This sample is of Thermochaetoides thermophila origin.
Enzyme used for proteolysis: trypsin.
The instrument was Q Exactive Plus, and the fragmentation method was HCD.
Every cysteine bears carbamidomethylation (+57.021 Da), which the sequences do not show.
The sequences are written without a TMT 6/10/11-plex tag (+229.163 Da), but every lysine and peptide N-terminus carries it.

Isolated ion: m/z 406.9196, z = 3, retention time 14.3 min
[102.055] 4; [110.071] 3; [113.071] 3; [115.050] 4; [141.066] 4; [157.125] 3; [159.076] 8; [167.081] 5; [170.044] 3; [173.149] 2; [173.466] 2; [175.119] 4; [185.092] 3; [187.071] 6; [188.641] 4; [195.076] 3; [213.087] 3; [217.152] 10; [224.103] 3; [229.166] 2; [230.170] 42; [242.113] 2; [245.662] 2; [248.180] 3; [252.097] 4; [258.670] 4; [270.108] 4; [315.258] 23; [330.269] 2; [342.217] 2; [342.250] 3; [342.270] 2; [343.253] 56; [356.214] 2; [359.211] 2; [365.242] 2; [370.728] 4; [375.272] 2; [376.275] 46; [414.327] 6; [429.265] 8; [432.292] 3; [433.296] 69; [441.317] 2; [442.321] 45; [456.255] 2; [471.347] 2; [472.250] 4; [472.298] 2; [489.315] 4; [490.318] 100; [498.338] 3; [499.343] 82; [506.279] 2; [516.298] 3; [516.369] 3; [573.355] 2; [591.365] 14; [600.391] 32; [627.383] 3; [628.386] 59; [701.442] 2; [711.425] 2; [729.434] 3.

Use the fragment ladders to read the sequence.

Neutral mass 1217.737 Da (precursor m/z 406.9196, 3+).

Reading from the C-terminal end, the y series starts at water plus a proton (19.018):
y1 376.275: +357.257 = K(+229.16)
y2 433.296: +57.021 = G
y3 490.318: +57.022 = G
y4 591.365: +101.047 = T
Delta (MH+ - last y): 627.38 = a gap that this step does not resolve

From the N-terminus, the b series, with one proton (1.007) as its origin:
b1 343.253: +342.246 = L/I with the terminal +229.16
b2 442.321: +99.068 = V
b3 499.343: +57.022 = G
b4 628.386: +129.043 = E
b5 729.434: +101.048 = T
Subtracting water and the last b ion from MH+: 471.30 = a mass that would fit K(+229.16) + N

So the match is IVGETGGK, and its mass works out to 1217.739 Da. Telling L from I takes more than these masses.

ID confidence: 99%
Peaks accounted for:
376.275	y1
188.641	y1^2
433.296	y2
217.152	y2^2
490.318	y3
245.662	y3^2
591.365	y4
343.253	b1
442.321	b2
499.343	b3
628.386	b4
729.434	b5
573.355	y4-H2O
711.425	b5-H2O
315.258	a1
414.327	a2
471.347	a3
600.391	a4
701.442	a5
115.050	int GG
141.066	int TG-H2O
159.076	int TG
187.071	int GE
102.055	Imm-E
230.170	whole tag